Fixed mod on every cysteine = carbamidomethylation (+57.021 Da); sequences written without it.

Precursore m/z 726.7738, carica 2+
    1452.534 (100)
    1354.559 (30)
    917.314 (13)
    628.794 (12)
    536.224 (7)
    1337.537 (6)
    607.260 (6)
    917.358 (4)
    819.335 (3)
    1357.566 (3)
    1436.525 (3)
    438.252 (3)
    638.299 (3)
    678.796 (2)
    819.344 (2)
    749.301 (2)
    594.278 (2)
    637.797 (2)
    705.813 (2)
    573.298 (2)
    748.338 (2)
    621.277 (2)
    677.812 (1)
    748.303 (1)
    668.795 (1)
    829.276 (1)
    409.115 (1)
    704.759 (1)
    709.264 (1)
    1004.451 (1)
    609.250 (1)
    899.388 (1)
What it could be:
- DRHDT(+79.97)PDPS(+79.97)PR [0.60]
- none of these [0.40]
Neutral mass: 1451.533 Da
Peaks accounted for:
    1452.534 (100) [parent]
    1354.559 (30) [unknown]
    917.314 (13) [b7]
    628.794 (12) [unknown]
    536.224 (7) [y4]
    1337.537 (6) [unknown]
    607.260 (6) [b5-H3PO4]
    917.358 (4) [unknown]
    819.335 (3) [b7-H3PO4]
    1357.566 (3) [unknown]
    1436.525 (3) [unknown]
    438.252 (3) [y4-H3PO4]
    638.299 (3) [unknown]
    678.796 (2) [unknown]
    819.344 (2) [unknown]
    749.301 (2) [unknown]
    594.278 (2) [unknown]
    637.797 (2) [unknown]
    705.813 (2) [unknown]
    573.298 (2) [unknown]
    748.338 (2) [unknown]
    621.277 (2) [unknown]
    677.812 (1) [unknown]
    748.303 (1) [y6]
    668.795 (1) [unknown]
    829.276 (1) [unknown]
    409.115 (1) [unknown]
    704.759 (1) [unknown]
    709.264 (1) [unknown]
    1004.451 (1) [unknown]
    609.250 (1) [unknown]
    899.388 (1) [unknown]

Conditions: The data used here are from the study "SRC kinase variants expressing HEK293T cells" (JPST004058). Sample species: Homo sapiens. Protein digestion was performed with trypsin.